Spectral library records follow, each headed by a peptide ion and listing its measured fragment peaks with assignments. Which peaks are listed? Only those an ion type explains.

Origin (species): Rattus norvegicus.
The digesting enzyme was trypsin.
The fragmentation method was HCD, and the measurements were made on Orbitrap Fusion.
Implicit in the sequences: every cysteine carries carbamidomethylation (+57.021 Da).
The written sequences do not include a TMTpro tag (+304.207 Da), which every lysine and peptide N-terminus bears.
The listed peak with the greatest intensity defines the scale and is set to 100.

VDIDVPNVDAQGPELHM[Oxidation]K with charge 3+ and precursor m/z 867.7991
(1691.906,3) y13-CH4SO,
(1381.739,5) y10-CH4SO,
(1271.678,7) b9,
(1266.713,4) y9-CH4SO,
(1074.596,5) y6,
(1067.616,14) y7-CH4SO,
(1057.583,8) b7,
(1010.595,9) y6-CH4SO,
(846.489,88) b5,
(818.494,9) a5,
(784.499,8) y4-CH4SO,
(772.907,4) y11++,
(747.421,100) b4,
(735.414,8) y3,
(671.416,28) y3-CH4SO,
(632.394,10) b3,
(625.294,4) internal PNVDAQ,
(598.355,14) y2,
(566.311,9) y7++,
(537.801,7) y6++,
(534.357,37) y2-CH4SO,
(534.312,15) y7-CH4SO++,
(519.310,28) b2,
(505.801,7) y6-CH4SO++,
(497.236,6) internal PNVDA,
(451.320,42) y1,
(426.198,27) internal DVPN,
(424.753,4) y4++,
(404.283,21) b1,
(392.753,3) y4-CH4SO++,
(376.288,10) a1,
(368.211,12) y3++,
(344.145,5) internal DID,
(336.212,12) y3-CH4SO++,
(311.172,10) internal VPN,
(305.215,20) cleaved tag,
(284.124,8) internal GPE,
(251.150,4) internal LH,
(227.103,9) internal PE,
(212.103,25) internal PN,
(184.108,4) internal PN-CO,
(155.082,4) internal GP
Match confidence: 0.99